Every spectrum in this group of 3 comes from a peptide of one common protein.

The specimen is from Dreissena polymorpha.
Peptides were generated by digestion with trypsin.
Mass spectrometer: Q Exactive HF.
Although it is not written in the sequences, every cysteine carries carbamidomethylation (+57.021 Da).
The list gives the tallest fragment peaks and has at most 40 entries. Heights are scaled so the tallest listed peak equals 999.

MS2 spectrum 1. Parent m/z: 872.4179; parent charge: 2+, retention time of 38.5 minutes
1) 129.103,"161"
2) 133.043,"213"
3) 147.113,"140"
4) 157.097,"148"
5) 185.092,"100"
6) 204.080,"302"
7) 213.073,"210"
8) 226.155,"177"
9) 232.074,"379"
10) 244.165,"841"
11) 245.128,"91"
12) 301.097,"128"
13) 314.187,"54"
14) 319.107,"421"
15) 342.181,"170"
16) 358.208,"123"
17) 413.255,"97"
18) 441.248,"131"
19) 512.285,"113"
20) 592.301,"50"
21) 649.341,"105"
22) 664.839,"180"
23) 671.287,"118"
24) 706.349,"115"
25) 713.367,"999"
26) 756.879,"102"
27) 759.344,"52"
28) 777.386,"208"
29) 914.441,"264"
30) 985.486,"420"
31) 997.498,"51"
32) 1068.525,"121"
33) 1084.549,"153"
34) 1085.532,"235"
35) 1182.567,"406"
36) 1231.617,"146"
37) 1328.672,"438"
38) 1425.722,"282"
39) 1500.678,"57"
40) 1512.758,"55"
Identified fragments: 129.103 (y1-H2O) | 133.043 (a1) | 147.113 (y1) | 157.097 (internal SP-CO) | 185.092 (internal SP) | 204.080 (a2) | 226.155 (y2-H2O) | 232.074 (b2) | 244.165 (y2) | 245.128 (internal PF) | 301.097 (b3-H2O) | 319.107 (b3) | 342.181 (internal PPF) | 358.208 (y3) | 441.248 (internal PPFV) | 512.285 (internal PPFVA) | 592.301 (y5) | 649.341 (internal PPFVAH) | 664.839 (y12++) | 706.349 (y6) | 713.367 (y13++) | 756.879 (y14++) | 759.344 (b7) | 777.386 (y7) | 914.441 (y8) | 985.486 (y9) | 1084.549 (y10) | 1231.617 (y11) | 1328.672 (y12) | 1425.722 (y13) | 1500.678 (b14) | 1512.758 (y14)
Plausible peptides:
  CASPPFVAHANYANPK [very strong, 99%]

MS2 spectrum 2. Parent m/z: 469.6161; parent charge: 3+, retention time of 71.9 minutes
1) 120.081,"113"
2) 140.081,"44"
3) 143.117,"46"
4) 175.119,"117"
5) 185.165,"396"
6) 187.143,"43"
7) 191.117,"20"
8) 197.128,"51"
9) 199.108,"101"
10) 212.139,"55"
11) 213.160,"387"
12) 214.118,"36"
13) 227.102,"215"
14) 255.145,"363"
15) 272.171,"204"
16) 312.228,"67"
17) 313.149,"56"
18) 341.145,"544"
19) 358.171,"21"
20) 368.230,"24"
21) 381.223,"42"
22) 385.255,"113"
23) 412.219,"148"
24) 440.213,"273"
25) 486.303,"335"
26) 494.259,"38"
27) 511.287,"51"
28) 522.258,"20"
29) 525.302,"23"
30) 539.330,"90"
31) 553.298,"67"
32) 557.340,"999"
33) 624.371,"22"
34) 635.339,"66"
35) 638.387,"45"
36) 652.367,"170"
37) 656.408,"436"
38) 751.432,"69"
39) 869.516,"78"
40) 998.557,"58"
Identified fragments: 175.119 (y1) | 185.165 (a2) | 197.128 (internal VP) | 199.108 (internal PE-CO) | 213.160 (b2) | 214.118 (internal NV) | 227.102 (internal PE) | 255.145 (y2-NH3) | 272.171 (y2) | 312.228 (b3) | 341.145 (internal PEN) | 368.230 (y3-NH3) | 385.255 (y3) | 440.213 (internal VPEN) | 486.303 (y4) | 539.330 (y5-H2O) | 557.340 (y5) | 624.371 (a6) | 635.339 (b6-NH3) | 652.367 (b6) | 656.408 (y6) | 751.432 (b7) | 869.516 (y8) | 998.557 (y9)
Plausible peptides:
  LVVPENVVATLPR [very strong, 99%]

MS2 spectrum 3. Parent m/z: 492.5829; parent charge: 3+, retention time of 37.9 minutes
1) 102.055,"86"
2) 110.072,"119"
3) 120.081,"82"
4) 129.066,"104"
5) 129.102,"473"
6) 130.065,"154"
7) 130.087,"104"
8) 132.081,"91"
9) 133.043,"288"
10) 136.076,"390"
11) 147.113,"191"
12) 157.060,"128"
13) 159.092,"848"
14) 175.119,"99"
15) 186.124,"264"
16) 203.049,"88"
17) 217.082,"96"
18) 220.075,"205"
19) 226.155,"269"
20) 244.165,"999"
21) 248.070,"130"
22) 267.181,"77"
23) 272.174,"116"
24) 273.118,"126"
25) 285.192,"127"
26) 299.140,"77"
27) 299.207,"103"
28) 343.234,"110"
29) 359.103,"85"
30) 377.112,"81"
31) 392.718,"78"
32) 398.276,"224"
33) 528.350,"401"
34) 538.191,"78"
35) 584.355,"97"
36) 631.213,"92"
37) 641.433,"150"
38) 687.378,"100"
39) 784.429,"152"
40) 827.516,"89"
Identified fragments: 102.055 (Imm-E) | 129.102 (y1-H2O) | 130.087 (y1-NH3) | 133.043 (a1) | 147.113 (y1) | 159.092 (Imm-W) | 186.124 (internal GK) | 217.082 (internal SE) | 220.075 (a2) | 226.155 (y2-H2O) | 244.165 (y2) | 248.070 (b2) | 273.118 (internal SGQ) | 285.192 (internal GKV) | 299.207 (internal IGK) | 343.234 (y3) | 359.103 (b3-H2O) | 377.112 (b3) | 398.276 (internal IGKV) | 528.350 (y5) | 631.213 (b6-H2O) | 641.433 (y6) | 827.516 (y7)
Plausible peptides:
  CSESGQWIGKVPK [very strong, 99%]

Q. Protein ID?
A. Sushi, von Willebrand factor type A, EGF and pentraxin domain-containing protein 1 (DPMN_082738, A0A9D3Y9T2).